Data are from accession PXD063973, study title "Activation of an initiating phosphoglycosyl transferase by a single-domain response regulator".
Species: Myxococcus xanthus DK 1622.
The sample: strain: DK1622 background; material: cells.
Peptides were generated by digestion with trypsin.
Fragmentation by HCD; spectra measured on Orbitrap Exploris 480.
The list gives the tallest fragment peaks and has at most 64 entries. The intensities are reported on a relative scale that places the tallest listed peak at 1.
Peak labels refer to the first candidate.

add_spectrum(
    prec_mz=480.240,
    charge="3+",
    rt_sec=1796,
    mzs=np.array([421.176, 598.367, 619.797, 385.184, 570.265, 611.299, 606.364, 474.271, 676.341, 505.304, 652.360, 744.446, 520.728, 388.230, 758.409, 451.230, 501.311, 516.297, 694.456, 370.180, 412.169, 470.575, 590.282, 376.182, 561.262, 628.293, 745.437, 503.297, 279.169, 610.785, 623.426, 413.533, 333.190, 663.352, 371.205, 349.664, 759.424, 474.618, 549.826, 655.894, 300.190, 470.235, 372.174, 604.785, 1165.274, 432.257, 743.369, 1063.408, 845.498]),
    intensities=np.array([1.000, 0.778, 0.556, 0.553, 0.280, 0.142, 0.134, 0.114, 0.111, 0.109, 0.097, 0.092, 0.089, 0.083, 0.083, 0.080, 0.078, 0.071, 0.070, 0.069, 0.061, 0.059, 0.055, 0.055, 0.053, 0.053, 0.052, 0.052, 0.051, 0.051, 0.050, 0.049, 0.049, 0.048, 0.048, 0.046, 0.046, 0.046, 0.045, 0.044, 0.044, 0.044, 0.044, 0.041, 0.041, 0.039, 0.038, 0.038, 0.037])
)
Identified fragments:
y3: 388.230
y4: 501.311
y5: 598.367
y9(2+): 520.728
y10(2+): 570.265
y11(2+): 619.797
y11(3+): 413.533
y12(2+): 676.341
y12(3+): 451.230
b3: 300.190
y3-NH3: 371.205
y10-H2O(2+): 561.262
y11-H2O(2+): 610.785
Putative peptide: SLVVAMSDPLNVR plus a calcium ion in place of two protons (+37.947 Da), site not determined
Confidence in the match: high, 90%
Taxon: Myxococcus xanthus; Observed mass: 1437.698 Da